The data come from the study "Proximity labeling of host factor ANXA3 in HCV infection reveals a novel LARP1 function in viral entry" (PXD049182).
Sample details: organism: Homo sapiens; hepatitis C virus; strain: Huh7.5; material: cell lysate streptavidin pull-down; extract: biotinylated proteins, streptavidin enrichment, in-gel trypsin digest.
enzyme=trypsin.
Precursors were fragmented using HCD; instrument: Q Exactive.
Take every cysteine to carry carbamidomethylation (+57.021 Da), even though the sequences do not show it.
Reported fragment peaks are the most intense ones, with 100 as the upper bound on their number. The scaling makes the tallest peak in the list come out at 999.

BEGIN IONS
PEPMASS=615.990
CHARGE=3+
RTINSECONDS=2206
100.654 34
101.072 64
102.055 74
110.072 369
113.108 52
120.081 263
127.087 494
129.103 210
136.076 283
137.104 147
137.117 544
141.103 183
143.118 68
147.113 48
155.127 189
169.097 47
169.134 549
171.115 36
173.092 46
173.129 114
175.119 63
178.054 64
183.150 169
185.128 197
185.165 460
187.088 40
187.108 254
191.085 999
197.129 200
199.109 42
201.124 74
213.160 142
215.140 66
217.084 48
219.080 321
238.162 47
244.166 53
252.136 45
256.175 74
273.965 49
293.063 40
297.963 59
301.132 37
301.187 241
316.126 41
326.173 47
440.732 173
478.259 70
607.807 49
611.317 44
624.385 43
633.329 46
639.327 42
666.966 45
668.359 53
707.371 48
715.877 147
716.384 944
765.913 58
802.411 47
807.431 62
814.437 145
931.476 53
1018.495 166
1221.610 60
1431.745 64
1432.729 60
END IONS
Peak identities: 191.085 a2, 716.384 y13²⁺, 137.117 y1-H2O, 219.080 b2, 155.127 y1, 814.437 y15²⁺, 256.175 y2, 1431.745 y13, 1221.610 y11, 765.913 y14²⁺, 707.371 y13-H2O²⁺, 326.173 PLD internal, 238.162 y2-H2O, 252.136 b3-CH4SO, 611.317 y11²⁺, 624.385 y6
Likeliest peptide: M[Oxidation]APVPLDDSNR[Label:13C(6)15N(4)]PASLTK[Label:13C(6)15N(2)] (prob. 0.90)
Calculated monoisotopic mass: 1844.9421 Da; Intensity explained: 36%; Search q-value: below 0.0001; Neutral mass: 1844.948 Da